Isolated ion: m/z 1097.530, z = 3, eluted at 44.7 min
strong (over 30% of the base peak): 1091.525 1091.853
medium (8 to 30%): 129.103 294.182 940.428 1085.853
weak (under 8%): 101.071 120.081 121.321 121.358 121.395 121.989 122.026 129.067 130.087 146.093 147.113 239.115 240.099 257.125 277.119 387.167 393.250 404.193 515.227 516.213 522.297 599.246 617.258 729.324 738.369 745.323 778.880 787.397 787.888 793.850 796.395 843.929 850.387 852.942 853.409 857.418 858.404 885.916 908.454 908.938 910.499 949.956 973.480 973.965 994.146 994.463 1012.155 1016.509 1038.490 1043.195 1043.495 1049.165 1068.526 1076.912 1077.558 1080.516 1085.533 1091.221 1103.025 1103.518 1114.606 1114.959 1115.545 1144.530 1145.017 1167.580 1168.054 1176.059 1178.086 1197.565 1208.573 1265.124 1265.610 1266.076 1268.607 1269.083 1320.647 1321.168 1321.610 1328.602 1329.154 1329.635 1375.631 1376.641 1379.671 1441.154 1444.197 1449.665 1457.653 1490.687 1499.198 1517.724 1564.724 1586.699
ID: QQFETQLKEMEKAIEEMEKSDSEEVFK
Probability correct: 99%
Modifications: none; Molecular formula: C141H224N34O52S2; Theoretical neutral mass: 3289.5370 Da; Cleavages seen: 22 of 26; Neutral mass: 3289.568 Da
Interpreted peaks: {"a1+": 101.071, "imm(F)": 120.081, "y1-H2O+": 129.103, "y1-NH3+": 130.087, "y1+": 147.113, "b2-H2O+": 239.115, "b2-NH3+": 240.099, "b2+": 257.125, "FE internal": 277.119, "y2+": 294.182, "b3-NH3+": 387.167, "y3+": 393.250, "b3+": 404.193, "b4-H2O+": 515.227, "b4-NH3+": 516.213, "y4+": 522.297, "b5-NH3+": 617.258, "y12++": 729.324, "y6+": 738.369, "b6-NH3+": 745.323, "b13-H2O++": 787.397, "b13-NH3++": 787.888, "y13++": 793.850, "b13++": 796.395, "b14-H2O++": 843.929, "y14++": 850.387, "b14++": 852.942, "y7+": 853.409, "b7-H2O+": 857.418, "b7-NH3+": 858.404, "y15++": 885.916, "b15-H2O++": 908.454, "b15-NH3++": 908.938, "y8+": 940.428, "y16++": 949.956, "b16-NH3++": 973.480, "y25+++": 1012.155, "b17-H2O++": 1038.490, "y9+": 1068.526, "prec-H2O+++": 1091.525, "prec-NH3+++": 1091.853, "b18-H2O++": 1103.025, "b18-NH3++": 1103.518, "b9-NH3+": 1115.545, "y19++": 1144.530, "b19++": 1176.059, "y10+": 1197.565, "y20++": 1208.573, "y21++": 1265.124, "b21-NH3++": 1268.607, "y22-NH3++": 1320.647, "y11+": 1328.602, "y22++": 1329.154, "b11-NH3+": 1375.631, "b23-NH3++": 1376.641, "y23++": 1379.671, "b24-NH3++": 1441.154, "y24++": 1444.197, "b24++": 1449.665, "y12+": 1457.653, "b25-NH3++": 1490.687, "b25++": 1499.198, "y25++": 1517.724, "y13+": 1586.699}

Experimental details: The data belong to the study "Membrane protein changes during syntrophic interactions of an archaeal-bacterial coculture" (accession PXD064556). Organisms in this study: Nitratidesulfovibrio vulgaris str. Hildenborough and Methanococcus maripaludis S2. Conditions of this sample: treatment: monoculture; material: whole cells; medium: CCMA medium, anaerobic, 37 °C; time: stationary phase. Protease for the digest: trypsin. The instrument in this experiment was Orbitrap Exploris 480; ions were fragmented by HCD.